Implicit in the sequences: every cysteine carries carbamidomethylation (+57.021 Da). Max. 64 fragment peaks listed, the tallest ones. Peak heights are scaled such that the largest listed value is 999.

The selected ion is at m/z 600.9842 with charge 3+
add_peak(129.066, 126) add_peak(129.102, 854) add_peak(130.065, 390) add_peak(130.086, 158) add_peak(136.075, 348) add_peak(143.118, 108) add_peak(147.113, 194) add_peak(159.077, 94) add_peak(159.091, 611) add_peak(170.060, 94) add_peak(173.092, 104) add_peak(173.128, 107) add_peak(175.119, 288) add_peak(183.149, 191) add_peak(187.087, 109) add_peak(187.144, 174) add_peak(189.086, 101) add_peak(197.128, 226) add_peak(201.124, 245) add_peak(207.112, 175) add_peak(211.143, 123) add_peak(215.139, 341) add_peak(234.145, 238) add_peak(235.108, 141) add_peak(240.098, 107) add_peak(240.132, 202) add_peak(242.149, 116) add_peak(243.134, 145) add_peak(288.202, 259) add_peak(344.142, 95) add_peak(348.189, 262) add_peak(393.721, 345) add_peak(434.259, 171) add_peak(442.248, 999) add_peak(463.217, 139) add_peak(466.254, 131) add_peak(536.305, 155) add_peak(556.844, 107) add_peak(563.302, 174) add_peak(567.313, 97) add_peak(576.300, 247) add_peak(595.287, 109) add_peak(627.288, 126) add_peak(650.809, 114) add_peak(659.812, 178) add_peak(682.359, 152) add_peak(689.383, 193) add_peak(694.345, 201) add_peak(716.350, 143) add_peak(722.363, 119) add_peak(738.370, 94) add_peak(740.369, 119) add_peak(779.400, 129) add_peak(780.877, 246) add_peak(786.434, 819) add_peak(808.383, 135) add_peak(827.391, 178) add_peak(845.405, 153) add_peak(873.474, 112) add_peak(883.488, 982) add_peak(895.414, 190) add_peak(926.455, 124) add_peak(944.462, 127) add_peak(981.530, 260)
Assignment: TSVTLTWEPPLLDGGSK
How sure: 99%
PTMs: none
Chemical formula: C81H129N19O27
Calculated mass: 1799.9305 Da
Mass error: +0.1 ppm
Explained intensity: 44%
Cleavages seen: 9 of 16
Protein match: Titin (Ttn, A2ASS6)
Observed mass: 1799.931 Da
Marked peaks: 129.102 -> y1-H2O; 130.086 -> y1-NH3; 147.113 -> y1; 159.091 -> Imm-W; 189.086 -> b2; 234.145 -> y2; 348.189 -> y4; 393.721 -> y8 2+; 442.248 -> y9 2+; 463.217 -> y5; 536.305 -> internal PPLLD; 576.300 -> y6; 689.383 -> y7; 786.434 -> y8; 883.488 -> y9

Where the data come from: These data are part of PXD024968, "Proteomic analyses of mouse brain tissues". Species sampled: Mus musculus. Proteolytic enzyme: trypsin. Mass spectrometer Q Exactive HF, fragmentation HCD.